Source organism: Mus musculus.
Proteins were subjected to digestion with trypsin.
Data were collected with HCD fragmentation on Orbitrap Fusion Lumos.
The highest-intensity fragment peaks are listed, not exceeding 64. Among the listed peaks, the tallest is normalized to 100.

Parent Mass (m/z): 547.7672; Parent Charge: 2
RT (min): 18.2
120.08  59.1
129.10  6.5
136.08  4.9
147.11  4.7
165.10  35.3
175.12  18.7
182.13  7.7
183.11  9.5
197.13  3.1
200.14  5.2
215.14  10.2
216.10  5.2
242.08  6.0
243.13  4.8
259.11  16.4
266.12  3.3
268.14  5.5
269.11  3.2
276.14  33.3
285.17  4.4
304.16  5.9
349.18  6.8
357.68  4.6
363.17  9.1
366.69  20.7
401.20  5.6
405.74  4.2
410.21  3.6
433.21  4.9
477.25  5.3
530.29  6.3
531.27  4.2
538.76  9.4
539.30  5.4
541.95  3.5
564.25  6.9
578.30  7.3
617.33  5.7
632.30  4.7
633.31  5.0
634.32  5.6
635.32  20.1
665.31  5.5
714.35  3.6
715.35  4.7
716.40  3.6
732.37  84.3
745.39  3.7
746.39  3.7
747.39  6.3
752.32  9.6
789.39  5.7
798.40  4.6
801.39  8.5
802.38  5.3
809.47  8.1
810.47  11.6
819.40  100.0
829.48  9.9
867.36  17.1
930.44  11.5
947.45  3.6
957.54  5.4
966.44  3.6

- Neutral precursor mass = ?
  (m/z − 1.00728) × 2 = 1093.520 Da.

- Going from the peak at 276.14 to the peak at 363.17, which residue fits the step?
  Gap of 87.03 observed, consistent with residue mass 87.03 for serine (S).

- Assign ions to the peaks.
  175.12 (y1 +R); 349.18 (y3 +SS); 477.25 (y4 +Q); 578.30 (y5 +T); 635.32 (y6 +G); 732.37 (y7 +P); 366.69 (y7 2+); 819.40 (y8 +S); 410.21 (y8 2+); 947.45 (y9 +Q); 276.14 (b2 +FQ); 363.17 (b3 +S); 714.35 (y7-H2O); 715.35 (y7-NH3); 357.68 (y7-H2O 2+); 801.39 (y8-H2O); 802.38 (y8-NH3); 401.20 (y8-H2O 2+); 930.44 (y9-NH3); 259.11 (b2-NH3); 538.76 (precursor-H2O 2+); 216.10 (internal-QS); 120.08 (imm. F)

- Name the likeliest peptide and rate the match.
  FQSPGTQSSR (very strong)

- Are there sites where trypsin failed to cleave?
  Count: 0.